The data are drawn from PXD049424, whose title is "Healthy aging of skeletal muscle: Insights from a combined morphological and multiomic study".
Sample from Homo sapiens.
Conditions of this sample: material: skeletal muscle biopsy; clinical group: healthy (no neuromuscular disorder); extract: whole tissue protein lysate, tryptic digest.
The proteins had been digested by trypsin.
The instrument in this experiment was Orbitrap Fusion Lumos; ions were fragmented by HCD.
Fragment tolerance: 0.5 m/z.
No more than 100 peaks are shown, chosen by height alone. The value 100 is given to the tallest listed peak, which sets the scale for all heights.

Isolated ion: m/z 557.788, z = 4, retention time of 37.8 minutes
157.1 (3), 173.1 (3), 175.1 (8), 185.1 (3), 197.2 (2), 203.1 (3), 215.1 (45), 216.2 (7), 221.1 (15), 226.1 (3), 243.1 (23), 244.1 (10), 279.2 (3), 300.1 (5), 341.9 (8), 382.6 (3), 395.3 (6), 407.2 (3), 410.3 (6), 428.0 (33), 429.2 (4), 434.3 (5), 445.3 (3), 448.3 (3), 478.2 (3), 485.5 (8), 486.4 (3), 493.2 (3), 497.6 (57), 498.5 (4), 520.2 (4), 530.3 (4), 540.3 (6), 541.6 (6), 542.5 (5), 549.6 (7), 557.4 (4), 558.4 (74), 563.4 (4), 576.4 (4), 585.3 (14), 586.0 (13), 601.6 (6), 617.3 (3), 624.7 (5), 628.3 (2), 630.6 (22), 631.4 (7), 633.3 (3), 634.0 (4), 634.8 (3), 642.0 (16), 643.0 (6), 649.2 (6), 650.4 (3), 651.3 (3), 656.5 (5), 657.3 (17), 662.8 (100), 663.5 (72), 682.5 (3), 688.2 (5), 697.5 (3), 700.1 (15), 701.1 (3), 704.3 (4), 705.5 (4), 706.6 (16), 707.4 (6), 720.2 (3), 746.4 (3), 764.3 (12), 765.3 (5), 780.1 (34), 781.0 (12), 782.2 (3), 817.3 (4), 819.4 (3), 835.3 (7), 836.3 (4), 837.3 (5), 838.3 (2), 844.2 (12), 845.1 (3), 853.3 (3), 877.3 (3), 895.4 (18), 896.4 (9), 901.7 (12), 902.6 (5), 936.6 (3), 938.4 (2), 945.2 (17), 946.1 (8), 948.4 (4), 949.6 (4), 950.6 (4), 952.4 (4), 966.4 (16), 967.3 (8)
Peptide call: LEPSDKFEISIDGDRHTLR [near certain, 99%]
Modifications: none | Formula: C96H154N28O33 | Calculated mass: 2227.1233 Da | Source protein: Titin (TTN, Q8WZ42) | Residues: 9624-9642 | Organism: Homo sapiens | Precursor neutral mass: 2227.123 Da | Stretches of unproven order: L1-E2, S10-I11, G13-D14, R15-L18
Fragment matches: y1 at 175.1, y5 at 682.5, y5(2+) at 341.9, y7(2+) at 428.0, y8(2+) at 485.5, y10(2+) at 585.3, y11(2+) at 642.0, y12(2+) at 706.6, y13(2+) at 780.1, y14(2+) at 844.2, y15(2+) at 901.7, y16(2+) at 945.2, y17(3+) at 662.8, b2 at 243.1, b7 at 817.3, a2 at 215.1, b11(2+) or y16(3+) at 630.6